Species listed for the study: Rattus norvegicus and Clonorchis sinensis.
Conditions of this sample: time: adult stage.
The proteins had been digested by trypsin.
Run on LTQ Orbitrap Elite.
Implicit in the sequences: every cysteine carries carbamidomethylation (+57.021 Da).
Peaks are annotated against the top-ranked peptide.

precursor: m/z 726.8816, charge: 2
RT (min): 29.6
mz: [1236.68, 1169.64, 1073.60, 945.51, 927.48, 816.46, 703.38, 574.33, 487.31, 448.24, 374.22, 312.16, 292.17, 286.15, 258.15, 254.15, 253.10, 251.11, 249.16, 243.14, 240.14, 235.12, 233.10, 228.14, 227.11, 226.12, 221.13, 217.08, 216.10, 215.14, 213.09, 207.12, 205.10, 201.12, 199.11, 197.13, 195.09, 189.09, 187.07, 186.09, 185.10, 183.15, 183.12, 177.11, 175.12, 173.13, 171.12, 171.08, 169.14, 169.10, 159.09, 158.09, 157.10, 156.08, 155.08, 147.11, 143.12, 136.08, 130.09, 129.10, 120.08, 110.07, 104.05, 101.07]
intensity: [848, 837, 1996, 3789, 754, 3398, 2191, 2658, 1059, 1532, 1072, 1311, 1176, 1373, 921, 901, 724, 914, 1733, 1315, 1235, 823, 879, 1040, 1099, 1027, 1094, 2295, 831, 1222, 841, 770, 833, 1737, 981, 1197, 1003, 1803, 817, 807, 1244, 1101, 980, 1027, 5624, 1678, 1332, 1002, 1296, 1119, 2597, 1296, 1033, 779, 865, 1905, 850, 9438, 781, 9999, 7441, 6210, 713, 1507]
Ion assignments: Q immonium = 101.07; Y immonium = 136.08; y1-NH3 = 158.09; y1 = 175.12; a2 = 189.09; b2 = 217.08; y2-NH3 = 286.15; y3 = 374.22; y4 = 487.31; y5 = 574.33; y6 = 703.38; y7 = 816.46; y8 = 945.51; y9 = 1073.60; y10 = 1236.68
Top candidate: TDYKELESLAQR (high)
PTMs: none | Formula: C62H101N17O23 | Calculated monoisotopic mass: 1451.7256 Da | Precursor error: +15.8 ppm | Share of listed intensity explained: 35% | Bond coverage: 9 of 11 | Measured neutral mass: 1451.749 Da | Termini: one end was not made by the enzyme | Stretches of unproven order: T1-D2, A10-Q11